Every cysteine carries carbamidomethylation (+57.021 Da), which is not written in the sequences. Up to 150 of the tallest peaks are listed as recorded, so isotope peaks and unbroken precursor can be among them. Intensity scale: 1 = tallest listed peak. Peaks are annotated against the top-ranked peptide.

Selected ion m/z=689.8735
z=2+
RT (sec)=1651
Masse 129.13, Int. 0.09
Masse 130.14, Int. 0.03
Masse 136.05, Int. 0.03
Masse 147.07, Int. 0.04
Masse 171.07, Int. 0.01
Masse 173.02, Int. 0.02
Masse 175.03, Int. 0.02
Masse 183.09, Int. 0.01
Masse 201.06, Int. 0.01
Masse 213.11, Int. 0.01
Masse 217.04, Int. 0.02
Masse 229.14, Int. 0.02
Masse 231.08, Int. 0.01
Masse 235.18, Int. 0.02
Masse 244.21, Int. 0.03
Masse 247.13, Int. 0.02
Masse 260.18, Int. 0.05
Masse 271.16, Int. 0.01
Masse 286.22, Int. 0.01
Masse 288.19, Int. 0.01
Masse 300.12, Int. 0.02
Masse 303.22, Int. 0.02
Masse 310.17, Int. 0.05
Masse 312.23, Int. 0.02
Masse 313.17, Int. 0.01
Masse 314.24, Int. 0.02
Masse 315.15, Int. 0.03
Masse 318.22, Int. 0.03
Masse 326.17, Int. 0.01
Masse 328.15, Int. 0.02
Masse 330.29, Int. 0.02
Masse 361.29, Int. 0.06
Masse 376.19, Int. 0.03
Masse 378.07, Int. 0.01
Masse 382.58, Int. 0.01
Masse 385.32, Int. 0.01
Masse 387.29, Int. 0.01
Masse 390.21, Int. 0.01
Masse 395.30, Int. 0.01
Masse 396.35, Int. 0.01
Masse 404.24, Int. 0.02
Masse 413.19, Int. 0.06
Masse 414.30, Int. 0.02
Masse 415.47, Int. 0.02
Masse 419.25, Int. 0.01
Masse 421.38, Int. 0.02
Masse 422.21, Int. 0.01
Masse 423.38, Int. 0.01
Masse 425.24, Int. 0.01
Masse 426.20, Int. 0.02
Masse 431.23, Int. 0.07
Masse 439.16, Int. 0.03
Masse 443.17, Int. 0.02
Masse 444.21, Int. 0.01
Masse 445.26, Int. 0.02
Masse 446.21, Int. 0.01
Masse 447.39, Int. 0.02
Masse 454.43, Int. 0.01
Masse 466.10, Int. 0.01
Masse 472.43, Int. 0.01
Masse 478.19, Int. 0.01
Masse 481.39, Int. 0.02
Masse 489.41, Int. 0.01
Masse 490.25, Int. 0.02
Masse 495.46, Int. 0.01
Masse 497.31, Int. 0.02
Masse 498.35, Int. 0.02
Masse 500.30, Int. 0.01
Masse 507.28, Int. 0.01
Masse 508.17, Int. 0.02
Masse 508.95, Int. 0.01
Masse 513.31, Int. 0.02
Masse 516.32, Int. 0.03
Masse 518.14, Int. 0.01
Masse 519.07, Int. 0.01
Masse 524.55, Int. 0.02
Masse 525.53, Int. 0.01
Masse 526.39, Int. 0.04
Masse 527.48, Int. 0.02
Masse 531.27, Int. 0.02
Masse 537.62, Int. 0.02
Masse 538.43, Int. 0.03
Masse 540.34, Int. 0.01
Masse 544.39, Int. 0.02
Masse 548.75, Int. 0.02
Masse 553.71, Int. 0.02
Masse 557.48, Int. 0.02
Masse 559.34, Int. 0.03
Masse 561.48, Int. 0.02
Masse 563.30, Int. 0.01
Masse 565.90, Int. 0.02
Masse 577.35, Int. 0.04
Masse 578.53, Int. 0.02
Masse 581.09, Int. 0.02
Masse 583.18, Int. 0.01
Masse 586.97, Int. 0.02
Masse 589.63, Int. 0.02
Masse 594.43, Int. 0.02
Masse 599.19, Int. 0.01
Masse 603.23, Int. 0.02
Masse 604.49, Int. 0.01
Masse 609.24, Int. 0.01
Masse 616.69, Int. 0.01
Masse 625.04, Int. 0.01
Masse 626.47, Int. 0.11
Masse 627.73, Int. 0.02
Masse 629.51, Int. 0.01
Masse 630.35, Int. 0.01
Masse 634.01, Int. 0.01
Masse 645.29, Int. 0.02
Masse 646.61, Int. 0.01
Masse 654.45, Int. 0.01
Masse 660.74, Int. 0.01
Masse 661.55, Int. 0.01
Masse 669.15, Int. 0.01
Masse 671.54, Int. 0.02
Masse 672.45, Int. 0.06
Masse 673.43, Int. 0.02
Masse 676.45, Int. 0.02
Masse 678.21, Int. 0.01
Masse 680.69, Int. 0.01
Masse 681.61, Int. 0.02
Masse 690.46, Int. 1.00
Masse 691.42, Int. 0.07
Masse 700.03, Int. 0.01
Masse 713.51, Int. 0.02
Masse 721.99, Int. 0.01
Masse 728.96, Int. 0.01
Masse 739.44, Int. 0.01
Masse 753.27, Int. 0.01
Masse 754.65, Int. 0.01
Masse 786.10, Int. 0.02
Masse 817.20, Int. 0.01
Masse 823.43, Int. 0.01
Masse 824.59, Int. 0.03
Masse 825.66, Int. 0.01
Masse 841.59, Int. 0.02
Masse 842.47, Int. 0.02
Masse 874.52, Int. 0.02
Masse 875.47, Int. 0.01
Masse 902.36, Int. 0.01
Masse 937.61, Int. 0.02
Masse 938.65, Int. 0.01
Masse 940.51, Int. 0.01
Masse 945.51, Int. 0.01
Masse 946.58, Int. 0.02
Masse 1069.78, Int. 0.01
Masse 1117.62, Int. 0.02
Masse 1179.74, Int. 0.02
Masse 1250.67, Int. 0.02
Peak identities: 626.47 is b_6; 129.13 is y_1-18; 413.19 is y_7^2+; 310.17 is y_2; 147.07 is y_1; 824.59 is y_7; 136.05 is imm(Y); 439.16 is y_3; 314.24 is b_3; 1250.67 is y_11; 937.61 is y_8; 1179.74 is y_10; 713.51 is b_7; 841.59 is b_8; 938.65 is y_8 isotope; 286.22 is a_3; 825.66 is y_7 isotope; 183.09 is b_2-17; 425.24 is b_4-17; 940.51 is b_9
Candidate peptides: {"KANQLASQVEYK": 0.99}
PTMs: none
Monoisotopic mass: 1377.7252 Da
Share of listed intensity explained: 17%
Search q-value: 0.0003
From protein: Nebulin-related-anchoring protein (NRAP, Q86VF7)
Protein's organism: Homo sapiens
Precursor neutral mass: 1377.732 Da
Order taken from the database: none

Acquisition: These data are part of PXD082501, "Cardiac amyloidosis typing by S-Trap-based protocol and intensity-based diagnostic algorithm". Derived from Homo sapiens. Sample details: material: endomyocardial biopsy, amyloid-rich microdissected area; clinical group: cardiac amyloidosis; extract: S-Trap tryptic digest. Digestion protease: trypsin. Recorded with HCD fragmentation (instrument: Orbitrap Fusion). The fragment scans are low resolution (about ±0.5 m/z).